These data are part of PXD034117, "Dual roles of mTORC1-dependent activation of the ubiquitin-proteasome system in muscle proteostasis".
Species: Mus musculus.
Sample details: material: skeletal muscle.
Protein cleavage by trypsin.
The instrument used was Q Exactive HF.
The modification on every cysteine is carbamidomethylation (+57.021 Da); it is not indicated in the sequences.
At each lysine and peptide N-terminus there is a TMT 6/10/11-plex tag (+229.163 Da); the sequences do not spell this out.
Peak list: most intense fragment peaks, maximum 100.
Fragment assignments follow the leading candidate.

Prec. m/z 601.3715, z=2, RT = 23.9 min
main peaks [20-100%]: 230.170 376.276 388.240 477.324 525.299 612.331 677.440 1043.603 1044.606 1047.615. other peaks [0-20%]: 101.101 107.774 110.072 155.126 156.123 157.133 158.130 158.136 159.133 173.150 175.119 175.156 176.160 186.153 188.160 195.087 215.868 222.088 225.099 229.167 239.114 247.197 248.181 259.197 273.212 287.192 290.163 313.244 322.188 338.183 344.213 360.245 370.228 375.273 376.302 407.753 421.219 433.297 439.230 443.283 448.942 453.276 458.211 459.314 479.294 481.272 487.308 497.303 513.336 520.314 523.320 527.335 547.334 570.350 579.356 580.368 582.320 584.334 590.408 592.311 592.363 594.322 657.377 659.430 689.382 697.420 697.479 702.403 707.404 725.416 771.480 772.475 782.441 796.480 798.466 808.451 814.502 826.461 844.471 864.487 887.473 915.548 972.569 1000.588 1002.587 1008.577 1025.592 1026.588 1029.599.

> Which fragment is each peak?
376.276 -> y_1+ +K, 477.324 -> y_2+ +T, 590.408 -> y_3+ +L, 677.440 -> y_4+ +S, 814.502 -> y_5+ +H, 407.753 -> y_5++, 915.548 -> y_6+ +T, 287.192 -> b_1+ +G, 388.240 -> b_2+ +T, 525.299 -> b_3+ +H, 612.331 -> b_4+ +S, 725.416 -> b_5+ +L, 826.461 -> b_6+ +T, 459.314 -> y_2-H2O+, 659.430 -> y_4-H2O+, 370.228 -> b_2-H2O+, 594.322 -> b_4-H2O+, 707.404 -> b_5-H2O+, 808.451 -> b_6-H2O+, 259.197 -> a_1+, 360.245 -> a_2+, 497.303 -> a_3+, 584.334 -> a_4+, 697.420 -> a_5+, 798.466 -> a_6+, 592.363 -> prec-H2O++, 225.099 -> internal-HS, 239.114 -> internal-TH, 338.183 -> internal-HSL, 439.230 -> internal-THSL, 110.072 -> immonium H, 230.170 -> whole tag

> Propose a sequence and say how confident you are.
GTHSLTK (99%)

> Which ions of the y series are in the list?
y1, y2, y3, y4, y5 and y6.

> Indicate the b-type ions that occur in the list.
b1, b2, b3, b4, b5 and b6.

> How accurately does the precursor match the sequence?
Computed m/z 601.3689, giving +4.3 ppm error.